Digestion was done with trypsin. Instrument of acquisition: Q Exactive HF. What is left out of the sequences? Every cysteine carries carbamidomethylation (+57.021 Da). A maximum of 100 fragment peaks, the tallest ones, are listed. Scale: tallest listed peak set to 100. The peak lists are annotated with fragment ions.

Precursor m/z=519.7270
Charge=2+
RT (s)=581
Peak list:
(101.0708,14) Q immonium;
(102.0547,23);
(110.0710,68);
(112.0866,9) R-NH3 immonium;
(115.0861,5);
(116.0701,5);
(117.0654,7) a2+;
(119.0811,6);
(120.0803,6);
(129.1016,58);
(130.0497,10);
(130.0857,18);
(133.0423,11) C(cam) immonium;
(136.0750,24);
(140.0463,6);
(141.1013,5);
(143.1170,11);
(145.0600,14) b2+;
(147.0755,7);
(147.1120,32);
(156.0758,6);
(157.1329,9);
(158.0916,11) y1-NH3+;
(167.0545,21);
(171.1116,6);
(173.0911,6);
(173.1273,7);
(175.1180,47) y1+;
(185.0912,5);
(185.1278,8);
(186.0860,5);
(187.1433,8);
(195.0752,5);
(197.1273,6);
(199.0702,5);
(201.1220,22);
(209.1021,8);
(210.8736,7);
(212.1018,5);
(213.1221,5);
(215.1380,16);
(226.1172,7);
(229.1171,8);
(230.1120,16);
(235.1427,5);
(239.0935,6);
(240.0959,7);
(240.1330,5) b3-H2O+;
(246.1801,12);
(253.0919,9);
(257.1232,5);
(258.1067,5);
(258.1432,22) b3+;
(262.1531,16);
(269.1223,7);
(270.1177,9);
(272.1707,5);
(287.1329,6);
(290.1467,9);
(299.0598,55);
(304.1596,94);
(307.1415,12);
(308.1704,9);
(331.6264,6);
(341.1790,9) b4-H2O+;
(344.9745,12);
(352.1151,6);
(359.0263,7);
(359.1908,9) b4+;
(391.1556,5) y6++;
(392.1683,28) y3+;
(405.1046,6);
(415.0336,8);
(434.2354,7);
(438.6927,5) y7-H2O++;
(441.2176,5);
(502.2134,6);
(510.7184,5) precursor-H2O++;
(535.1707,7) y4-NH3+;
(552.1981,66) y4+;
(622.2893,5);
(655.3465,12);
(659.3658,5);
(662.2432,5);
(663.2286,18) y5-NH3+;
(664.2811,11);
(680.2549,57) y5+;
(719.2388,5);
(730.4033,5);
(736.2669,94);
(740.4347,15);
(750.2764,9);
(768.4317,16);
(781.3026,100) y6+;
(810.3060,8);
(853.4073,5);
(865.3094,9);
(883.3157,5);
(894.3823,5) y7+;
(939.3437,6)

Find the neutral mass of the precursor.
The value is 1037.439 Da, the product of (m/z − 1.00728) and 2.

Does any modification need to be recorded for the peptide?
None.

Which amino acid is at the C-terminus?
R = arginine.

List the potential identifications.
SGITQCGCR - 99%

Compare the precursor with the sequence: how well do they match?
Theoretical m/z = 519.7264, thus error = +1.2 ppm.

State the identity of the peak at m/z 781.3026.
That's y6+ at m/z 781.3026, in other words the last 6 residues (TQCGCR), charge 1+.